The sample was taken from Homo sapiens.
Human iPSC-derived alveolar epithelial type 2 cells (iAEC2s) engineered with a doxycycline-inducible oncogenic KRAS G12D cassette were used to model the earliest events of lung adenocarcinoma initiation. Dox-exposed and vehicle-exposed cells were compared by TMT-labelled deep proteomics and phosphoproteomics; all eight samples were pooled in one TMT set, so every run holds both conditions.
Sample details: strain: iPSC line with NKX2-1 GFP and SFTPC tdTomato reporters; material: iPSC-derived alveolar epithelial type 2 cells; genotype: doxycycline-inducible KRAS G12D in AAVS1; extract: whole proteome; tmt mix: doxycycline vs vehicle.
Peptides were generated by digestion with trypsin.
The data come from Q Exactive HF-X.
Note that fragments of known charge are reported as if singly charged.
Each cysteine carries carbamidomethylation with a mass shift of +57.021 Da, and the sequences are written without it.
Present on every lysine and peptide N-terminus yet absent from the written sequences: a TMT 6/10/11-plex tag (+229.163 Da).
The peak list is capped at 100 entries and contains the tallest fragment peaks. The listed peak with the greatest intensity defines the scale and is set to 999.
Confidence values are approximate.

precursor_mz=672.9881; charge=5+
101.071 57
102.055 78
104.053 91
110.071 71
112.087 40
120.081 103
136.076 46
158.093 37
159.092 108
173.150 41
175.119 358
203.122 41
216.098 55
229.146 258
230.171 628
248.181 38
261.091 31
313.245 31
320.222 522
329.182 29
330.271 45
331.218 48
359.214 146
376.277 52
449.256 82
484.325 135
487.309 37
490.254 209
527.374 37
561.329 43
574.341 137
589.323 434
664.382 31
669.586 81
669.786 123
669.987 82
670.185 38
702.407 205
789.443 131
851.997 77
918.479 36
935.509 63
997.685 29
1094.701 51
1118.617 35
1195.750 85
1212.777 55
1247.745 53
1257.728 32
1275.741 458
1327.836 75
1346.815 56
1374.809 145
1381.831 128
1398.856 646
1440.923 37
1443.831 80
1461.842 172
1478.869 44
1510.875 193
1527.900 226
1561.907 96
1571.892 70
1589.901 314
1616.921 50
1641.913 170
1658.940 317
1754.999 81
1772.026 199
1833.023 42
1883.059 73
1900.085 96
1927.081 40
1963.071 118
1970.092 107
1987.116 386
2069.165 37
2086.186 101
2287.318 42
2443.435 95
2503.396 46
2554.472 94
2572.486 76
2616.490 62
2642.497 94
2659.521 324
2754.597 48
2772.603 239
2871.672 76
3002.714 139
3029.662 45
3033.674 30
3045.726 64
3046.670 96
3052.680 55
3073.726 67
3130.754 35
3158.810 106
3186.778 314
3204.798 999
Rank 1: EMVLSEKVSQLMEWTNKRPVIR (99%)
Modified residues: only the fixed ones | Molecular formula: C141[13C]12H257N36[15N]3O40S2 | Precursor error: +0.3 ppm | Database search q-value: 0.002 | Protein match: Dolichyl-diphosphooligosaccharide--protein glycosyltransferase subunit MAGT1 (MAGT1, Q9H0U3) | Species: Homo sapiens | Observed mass: 3359.904 Da | Order taken from the database: T15-N16, K17-R18, P19-V20
Assigned peaks:
101.071: imm Q
102.055: imm E
104.053: imm M
112.087: imm R-NH3
158.093: y1-NH3
159.092: imm W
175.119: y1
216.098: internal SQ
230.171: whole tag
261.091: internal ME
329.182: internal SQL
331.218: a1
359.214: b1
484.325: y4
487.309: internal EK
490.254: b2
561.329: a3
574.341: internal SEK
589.323: b3
669.586: precursor-NH3⁵⁺
669.786: precursor-NH3⁵⁺ M+1
669.987: precursor-NH3⁵⁺ M+2
670.185: precursor-NH3⁵⁺ M+3
702.407: b4
789.443: b5
851.997: b11²⁺
918.479: b6
997.685: y6
1094.701: y7-NH3
1195.750: y8-NH3
1212.777: y8
1247.745: a7
1257.728: b7-H2O
1275.741: b7
1346.815: a8
1374.809: b8
1381.831: y9-NH3
1398.856: y9
1443.831: b9-H2O
1461.842: b9
1510.875: y10-NH3
1527.900: y10
1561.907: a10
1571.892: b10-H2O
1589.901: b10
1641.913: y11-NH3
1658.940: y11
1754.999: y12-NH3
1772.026: y12
1883.059: y13-NH3
1900.085: y13
1963.071: b13
1970.092: y14-NH3
1987.116: y14
2069.165: y15-NH3
2086.186: y15
2443.435: y16
2554.472: y17-H2O
2572.486: y17
2642.497: y18-NH3
2659.521: y18
2754.597: y19-H2O
2772.603: y19
2871.672: y20
3002.714: y21
3045.726: a20
3073.726: b20